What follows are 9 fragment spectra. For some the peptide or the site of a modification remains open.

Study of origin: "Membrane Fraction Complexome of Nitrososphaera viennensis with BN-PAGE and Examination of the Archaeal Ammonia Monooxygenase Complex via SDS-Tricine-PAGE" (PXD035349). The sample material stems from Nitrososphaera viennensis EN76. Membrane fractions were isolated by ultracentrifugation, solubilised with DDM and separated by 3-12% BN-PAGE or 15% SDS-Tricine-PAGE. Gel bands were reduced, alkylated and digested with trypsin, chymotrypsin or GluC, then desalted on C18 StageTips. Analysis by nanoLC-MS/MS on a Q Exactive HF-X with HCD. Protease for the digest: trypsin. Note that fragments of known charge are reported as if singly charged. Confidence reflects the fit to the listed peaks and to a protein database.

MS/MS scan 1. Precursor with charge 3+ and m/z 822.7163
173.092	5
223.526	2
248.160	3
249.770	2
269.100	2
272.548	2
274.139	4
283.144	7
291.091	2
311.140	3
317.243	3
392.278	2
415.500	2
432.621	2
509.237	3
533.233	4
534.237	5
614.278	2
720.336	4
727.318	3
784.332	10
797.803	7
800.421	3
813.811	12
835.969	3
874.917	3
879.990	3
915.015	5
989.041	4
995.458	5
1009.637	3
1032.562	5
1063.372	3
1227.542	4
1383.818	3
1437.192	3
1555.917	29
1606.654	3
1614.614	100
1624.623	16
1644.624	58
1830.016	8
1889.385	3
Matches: {"YFESTVIDGINPAFQGAM(+15.99)AGM(+15.99)SK": "60%"}
Peak labels:
283.144 → a2
311.140 → b2
509.237 → y5
614.278 → y12++
720.336 → y8-CH4SO
727.318 → b6
784.332 → y8
995.458 → y10-CH4SO
1227.542 → y12

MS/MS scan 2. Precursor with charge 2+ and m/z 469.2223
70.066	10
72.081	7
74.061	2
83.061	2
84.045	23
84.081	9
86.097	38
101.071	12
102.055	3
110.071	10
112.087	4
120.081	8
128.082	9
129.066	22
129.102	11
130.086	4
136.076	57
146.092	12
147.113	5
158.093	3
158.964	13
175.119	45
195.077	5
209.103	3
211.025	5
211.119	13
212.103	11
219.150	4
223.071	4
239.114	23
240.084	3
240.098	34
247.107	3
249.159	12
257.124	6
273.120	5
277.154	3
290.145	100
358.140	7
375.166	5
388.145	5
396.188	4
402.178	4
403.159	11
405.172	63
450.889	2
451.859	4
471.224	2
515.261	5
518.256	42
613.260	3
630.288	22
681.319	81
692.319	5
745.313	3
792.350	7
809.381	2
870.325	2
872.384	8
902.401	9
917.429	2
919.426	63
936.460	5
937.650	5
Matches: {"QQYIDDR": "99%"}
PTMs: none
Calculated mass: 936.4301 Da
Peak labels:
84.045 → immonium Q-NH3
86.097 → immonium L/I
101.071 → a1
112.087 → immonium R-NH3
136.076 → immonium Y
158.093 → y1-NH3
175.119 → y1
239.114 → b2-H2O
240.098 → b2-NH3
249.159 → internal YI-CO
257.124 → b2
273.120 → y2-NH3
277.154 → internal YI
290.145 → y2
388.145 → y3-NH3
396.188 → y6-H2O++
402.178 → b3-H2O
403.159 → b3-NH3
405.172 → y3
515.261 → b4-H2O
518.256 → y4
630.288 → b5-H2O
681.319 → y5
745.313 → b6-H2O
792.350 → y6-NH3
809.381 → y6

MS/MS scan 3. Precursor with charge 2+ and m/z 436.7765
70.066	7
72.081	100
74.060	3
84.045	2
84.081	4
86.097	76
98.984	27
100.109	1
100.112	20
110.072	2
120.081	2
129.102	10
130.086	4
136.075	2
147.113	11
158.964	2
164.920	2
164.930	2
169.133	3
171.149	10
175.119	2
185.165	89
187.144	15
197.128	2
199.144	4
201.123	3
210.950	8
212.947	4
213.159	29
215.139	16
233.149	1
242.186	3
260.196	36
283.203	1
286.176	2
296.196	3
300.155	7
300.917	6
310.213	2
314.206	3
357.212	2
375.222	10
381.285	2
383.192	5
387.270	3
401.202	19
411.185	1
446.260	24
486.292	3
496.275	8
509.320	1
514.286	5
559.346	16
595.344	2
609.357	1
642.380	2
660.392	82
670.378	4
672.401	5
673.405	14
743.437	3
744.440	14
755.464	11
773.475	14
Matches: {"VLTIADLK": "99%"}
PTMs: none
Calculated mass: 871.5379 Da
Peak labels:
72.081 → immonium V
74.060 → immonium T
84.081 → immonium K-NH3
86.097 → immonium L/I
129.102 → y1-H2O
130.086 → y1-NH3
147.113 → y1
185.165 → a2
187.144 → internal LT-CO
197.128 → internal LT-H2O
213.159 → b2
215.139 → internal LT
242.186 → y2-H2O
260.196 → y2
286.176 → internal TIA
296.196 → b3-H2O
300.155 → internal IAD
314.206 → b3
357.212 → y3-H2O
375.222 → y3
401.202 → internal TIAD
446.260 → y4
559.346 → y5
595.344 → b6-H2O
642.380 → y6-H2O
660.392 → y6
755.464 → y7-H2O
773.475 → y7

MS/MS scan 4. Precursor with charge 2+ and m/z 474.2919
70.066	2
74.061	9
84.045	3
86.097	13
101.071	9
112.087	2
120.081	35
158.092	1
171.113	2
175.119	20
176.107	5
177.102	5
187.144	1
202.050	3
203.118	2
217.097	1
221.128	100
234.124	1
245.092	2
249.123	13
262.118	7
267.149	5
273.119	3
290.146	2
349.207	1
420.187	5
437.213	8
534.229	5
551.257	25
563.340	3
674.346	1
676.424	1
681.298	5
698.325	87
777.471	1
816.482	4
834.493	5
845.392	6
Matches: {"IGTITLTTK": "90%"}
PTMs: none
Calculated mass: 946.5699 Da
Peak labels:
74.061 → immonium T
86.097 → immonium L/I
171.113 → b2
349.207 → y3
563.340 → y5
676.424 → y6
777.471 → y7
816.482 → y8-H2O
834.493 → y8

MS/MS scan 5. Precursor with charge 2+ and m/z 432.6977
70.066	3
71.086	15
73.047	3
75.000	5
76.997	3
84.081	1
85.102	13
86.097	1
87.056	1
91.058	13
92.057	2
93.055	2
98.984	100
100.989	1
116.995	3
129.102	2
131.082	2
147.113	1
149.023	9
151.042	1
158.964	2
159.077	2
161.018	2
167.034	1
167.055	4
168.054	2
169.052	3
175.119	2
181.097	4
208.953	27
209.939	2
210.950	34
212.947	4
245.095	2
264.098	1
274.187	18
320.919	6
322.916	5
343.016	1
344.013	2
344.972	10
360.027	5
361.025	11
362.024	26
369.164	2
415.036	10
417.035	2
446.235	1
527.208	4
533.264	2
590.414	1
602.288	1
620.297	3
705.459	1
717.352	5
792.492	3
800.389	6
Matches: {"M(+15.99)PSSGDVR": "90%"}
PTMs: oxidation on M1
Calculated mass: 863.3807 Da
Peak labels:
70.066 → immonium P
175.119 → y1
181.097 → b2-CH4SO
245.095 → b2
274.187 → y2
446.235 → y4
527.208 → b6-CH4SO
533.264 → y5
602.288 → y6-H2O
620.297 → y6
717.352 → y7

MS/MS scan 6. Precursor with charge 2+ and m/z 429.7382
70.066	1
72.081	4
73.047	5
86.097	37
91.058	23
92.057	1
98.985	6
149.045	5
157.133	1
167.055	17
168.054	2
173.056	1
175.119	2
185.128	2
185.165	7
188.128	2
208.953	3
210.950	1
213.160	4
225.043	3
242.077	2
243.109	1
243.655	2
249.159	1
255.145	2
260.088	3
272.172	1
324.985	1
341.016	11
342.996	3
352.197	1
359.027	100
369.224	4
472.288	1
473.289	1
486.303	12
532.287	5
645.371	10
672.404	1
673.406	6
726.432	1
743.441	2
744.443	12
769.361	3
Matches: {"DGSLPLTR": "99%"}
PTMs: none
Calculated mass: 857.4607 Da
Peak labels:
70.066 → immonium P
86.097 → immonium L/I
173.056 → b2
175.119 → y1
242.077 → b3-H2O
243.655 → y4++
260.088 → b3
486.303 → y4
743.441 → y7

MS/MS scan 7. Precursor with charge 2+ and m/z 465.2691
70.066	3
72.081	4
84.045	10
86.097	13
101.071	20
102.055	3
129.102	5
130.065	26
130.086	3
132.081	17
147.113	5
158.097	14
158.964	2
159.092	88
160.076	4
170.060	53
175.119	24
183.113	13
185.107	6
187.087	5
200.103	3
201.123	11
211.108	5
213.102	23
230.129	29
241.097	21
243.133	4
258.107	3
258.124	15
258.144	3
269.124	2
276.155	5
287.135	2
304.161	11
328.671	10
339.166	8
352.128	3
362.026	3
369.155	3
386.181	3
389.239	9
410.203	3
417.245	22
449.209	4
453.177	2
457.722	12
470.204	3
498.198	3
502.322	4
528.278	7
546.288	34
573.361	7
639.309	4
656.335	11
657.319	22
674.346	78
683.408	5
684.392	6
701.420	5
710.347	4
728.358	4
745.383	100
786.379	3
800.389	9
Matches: {"EVQAILEK": "90%"}
PTMs: none
Calculated mass: 928.5229 Da
Peak labels:
72.081 → immonium V
84.045 → immonium E-H2O
86.097 → immonium L/I
101.071 → immonium Q
102.055 → a1
129.102 → y1-H2O
130.086 → y1-NH3
147.113 → y1
201.123 → a2
211.108 → b2-H2O
258.144 → y2-H2O
276.155 → y2
339.166 → b3-H2O
389.239 → y3
410.203 → b4-H2O
502.322 → y4
573.361 → y5
683.408 → y6-H2O
684.392 → y6-NH3
701.420 → y6

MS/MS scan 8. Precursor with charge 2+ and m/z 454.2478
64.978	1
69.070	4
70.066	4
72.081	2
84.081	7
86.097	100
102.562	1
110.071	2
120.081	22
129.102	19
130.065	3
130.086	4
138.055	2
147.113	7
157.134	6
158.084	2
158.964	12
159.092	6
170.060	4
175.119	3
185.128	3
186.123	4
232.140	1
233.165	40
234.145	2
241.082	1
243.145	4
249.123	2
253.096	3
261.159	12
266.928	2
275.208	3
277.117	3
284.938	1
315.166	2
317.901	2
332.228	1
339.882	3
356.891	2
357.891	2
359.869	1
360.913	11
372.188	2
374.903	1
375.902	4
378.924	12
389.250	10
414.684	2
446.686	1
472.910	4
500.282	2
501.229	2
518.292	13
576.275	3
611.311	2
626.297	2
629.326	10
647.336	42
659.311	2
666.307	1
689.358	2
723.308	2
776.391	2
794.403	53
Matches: {"IFEEGGKK": "99%"}
PTMs: none
Calculated mass: 906.4811 Da
Peak labels:
84.081 → immonium K-NH3
86.097 → immonium L/I
120.081 → immonium F
129.102 → y1-H2O
130.086 → y1-NH3
147.113 → y1
186.123 → internal GK
233.165 → a2
243.145 → internal GGK
249.123 → internal FE-CO
261.159 → b2
275.208 → y2
277.117 → internal FE
315.166 → y6-H2O++
332.228 → y3
372.188 → b3-H2O
389.250 → y4
500.282 → y5-H2O
501.229 → b4-H2O
518.292 → y5
629.326 → y6-H2O
647.336 → y6
776.391 → y7-H2O
794.403 → y7

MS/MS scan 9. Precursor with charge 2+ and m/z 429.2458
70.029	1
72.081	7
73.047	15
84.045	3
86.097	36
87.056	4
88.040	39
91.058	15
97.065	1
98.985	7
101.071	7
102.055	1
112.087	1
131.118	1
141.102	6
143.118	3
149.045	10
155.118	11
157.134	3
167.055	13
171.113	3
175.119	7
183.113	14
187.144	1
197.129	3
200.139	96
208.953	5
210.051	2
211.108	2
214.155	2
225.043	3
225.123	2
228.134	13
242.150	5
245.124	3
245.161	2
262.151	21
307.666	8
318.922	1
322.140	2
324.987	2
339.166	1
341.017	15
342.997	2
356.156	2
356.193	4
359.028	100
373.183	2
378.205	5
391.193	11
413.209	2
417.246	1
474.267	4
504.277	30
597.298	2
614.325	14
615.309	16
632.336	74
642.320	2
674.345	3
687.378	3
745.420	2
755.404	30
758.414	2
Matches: {"VANVGLER": "90%"}
PTMs: none
Calculated mass: 856.4767 Da
Peak labels:
72.081 → immonium V
84.045 → immonium E-H2O
86.097 → immonium L/I
87.056 → immonium N
102.055 → immonium E
112.087 → immonium R-NH3
143.118 → a2
171.113 → b2
175.119 → y1
417.246 → y3
474.267 → y4
687.378 → y6
758.414 → y7